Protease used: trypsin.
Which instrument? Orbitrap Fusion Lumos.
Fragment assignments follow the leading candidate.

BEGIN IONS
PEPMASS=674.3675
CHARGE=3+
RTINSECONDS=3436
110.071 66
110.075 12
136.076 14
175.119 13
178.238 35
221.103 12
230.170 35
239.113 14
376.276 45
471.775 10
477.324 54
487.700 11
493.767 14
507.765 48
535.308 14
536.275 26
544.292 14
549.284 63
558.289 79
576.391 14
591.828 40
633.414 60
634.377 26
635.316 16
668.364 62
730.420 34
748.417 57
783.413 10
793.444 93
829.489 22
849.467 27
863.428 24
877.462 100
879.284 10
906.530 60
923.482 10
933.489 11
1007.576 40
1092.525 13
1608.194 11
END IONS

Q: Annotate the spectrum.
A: 376.276 is y1 +K(tmt), 477.324 is y2 +T, 576.391 is y3 +V, 633.414 is y4 +G, 793.444 is y5 +C(cam), 906.530 is y6 +I, 1007.576 is y7 +T, 535.308 is b3 +(tmt)-ASF, 634.377 is b4 +V, 748.417 is b5 +N, 877.462 is b6 +E, 507.765 is b7^2+ +H, 558.289 is b8^2+ +T, 549.284 is b8-H2O^2+, 849.467 is a6, 668.364 is precursor-H2O^3+, 221.103 is internal HT-H2O, 239.113 is internal HT, 110.071 is immonium H, 230.170 is intact tag

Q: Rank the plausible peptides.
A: (tmt)-ASFVNEHTIC(cam)GVTK(tmt)
Certainty: confident, 99%

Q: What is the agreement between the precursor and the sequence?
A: The calculated value is m/z 674.3679, and the resulting error is -0.5 ppm.

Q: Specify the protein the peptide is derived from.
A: thioredoxin-disulfide reductase (NADPH) (TXNRD2, A0ABI7ZIH2), residues 161 to 174.